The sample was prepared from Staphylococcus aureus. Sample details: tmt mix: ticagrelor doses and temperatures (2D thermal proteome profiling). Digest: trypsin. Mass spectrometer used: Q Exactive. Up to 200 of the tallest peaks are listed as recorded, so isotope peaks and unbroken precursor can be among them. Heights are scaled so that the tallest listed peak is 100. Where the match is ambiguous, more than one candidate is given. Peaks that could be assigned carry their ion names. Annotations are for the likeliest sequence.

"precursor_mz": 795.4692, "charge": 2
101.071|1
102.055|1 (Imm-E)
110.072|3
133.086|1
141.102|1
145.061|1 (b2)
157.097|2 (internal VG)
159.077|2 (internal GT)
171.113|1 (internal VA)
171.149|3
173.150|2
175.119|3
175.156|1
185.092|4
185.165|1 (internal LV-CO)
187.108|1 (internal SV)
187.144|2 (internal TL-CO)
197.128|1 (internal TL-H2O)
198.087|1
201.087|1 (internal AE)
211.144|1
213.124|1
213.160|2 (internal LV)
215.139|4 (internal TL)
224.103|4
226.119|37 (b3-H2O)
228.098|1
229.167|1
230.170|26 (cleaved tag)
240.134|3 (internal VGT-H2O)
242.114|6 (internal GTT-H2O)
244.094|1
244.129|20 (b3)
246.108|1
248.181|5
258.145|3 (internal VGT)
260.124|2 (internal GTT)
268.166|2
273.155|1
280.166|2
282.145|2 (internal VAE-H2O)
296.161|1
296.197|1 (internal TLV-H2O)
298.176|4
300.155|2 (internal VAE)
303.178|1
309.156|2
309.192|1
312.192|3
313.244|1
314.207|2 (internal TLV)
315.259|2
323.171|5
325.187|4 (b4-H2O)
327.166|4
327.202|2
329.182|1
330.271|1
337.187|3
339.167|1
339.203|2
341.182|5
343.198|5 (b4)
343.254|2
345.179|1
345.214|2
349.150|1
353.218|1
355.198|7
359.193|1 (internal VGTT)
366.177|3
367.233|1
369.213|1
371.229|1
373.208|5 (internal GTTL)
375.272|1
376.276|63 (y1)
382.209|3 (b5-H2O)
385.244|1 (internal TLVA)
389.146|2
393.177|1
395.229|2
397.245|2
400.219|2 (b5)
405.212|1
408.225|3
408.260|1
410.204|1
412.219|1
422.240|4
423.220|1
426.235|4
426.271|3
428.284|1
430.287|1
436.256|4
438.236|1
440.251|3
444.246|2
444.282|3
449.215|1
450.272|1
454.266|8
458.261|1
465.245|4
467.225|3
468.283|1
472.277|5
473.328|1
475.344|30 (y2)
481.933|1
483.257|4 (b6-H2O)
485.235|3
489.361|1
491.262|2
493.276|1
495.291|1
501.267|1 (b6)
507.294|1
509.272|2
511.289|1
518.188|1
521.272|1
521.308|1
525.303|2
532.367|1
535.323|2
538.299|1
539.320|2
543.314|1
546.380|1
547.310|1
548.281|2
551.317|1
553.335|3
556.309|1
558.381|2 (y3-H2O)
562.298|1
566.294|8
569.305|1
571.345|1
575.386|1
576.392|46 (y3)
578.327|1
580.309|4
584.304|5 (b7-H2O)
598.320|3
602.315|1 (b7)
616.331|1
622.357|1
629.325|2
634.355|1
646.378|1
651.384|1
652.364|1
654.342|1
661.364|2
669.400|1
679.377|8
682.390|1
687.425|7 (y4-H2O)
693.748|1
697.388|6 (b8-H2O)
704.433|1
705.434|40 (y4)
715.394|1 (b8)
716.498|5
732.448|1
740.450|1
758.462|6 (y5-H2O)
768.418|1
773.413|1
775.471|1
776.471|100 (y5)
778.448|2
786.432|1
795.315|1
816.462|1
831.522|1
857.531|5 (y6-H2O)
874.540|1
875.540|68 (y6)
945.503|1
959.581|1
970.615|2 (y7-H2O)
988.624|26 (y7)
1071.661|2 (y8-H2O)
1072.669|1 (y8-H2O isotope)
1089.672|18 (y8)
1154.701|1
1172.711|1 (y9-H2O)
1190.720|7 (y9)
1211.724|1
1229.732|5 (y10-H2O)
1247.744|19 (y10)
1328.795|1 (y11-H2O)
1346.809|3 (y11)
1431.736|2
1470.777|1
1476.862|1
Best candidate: GSVVGTTLVAETVK(tmt)
Probability correct: 0.99
PTMs: a TMT 6/10/11-plex tag on K14 | Monoisotopic mass: 1588.9239 Da | Share of listed intensity explained: 70% | Backbone bonds with an ion: 12 of 13 | Species: Staphylococcus aureus